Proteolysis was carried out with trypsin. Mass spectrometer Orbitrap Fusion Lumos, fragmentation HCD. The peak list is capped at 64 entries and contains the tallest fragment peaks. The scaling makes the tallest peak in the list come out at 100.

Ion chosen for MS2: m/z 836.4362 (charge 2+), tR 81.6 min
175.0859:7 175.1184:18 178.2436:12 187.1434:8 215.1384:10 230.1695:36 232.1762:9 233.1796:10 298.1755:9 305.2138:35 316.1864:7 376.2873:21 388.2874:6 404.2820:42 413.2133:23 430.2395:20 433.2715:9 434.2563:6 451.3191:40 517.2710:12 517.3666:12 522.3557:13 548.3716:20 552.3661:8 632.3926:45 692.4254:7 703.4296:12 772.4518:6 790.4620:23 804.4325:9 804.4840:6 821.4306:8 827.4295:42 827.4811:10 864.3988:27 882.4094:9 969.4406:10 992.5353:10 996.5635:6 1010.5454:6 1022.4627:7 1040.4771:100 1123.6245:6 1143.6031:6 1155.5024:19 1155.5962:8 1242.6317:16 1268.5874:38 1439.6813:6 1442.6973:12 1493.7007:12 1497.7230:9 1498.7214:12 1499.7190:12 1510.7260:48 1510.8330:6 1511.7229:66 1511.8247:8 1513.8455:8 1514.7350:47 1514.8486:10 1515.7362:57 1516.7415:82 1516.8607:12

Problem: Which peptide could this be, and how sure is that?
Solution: [+304.2071]-VLDASW[+15.9949]YSPGTR (0.90)

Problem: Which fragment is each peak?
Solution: 175.12 (y1) | 430.24 (y4) | 517.27 (y5) | 882.41 (y7) | 969.44 (y8) | 1040.48 (y9) | 1155.50 (y10) | 1268.59 (y11) | 404.28 (b1) | 517.37 (b2) | 632.39 (b3) | 703.43 (b4) | 790.46 (b5) | 992.54 (b6) | 1155.60 (b7) | 1242.63 (b8) | 413.21 (y4-NH3) | 864.40 (y7-H2O) | 1022.46 (y9-H2O) | 772.45 (b5-H2O) | 376.29 (a1) | 827.43 (precursor-H2O^2) | 305.21 (whole tag)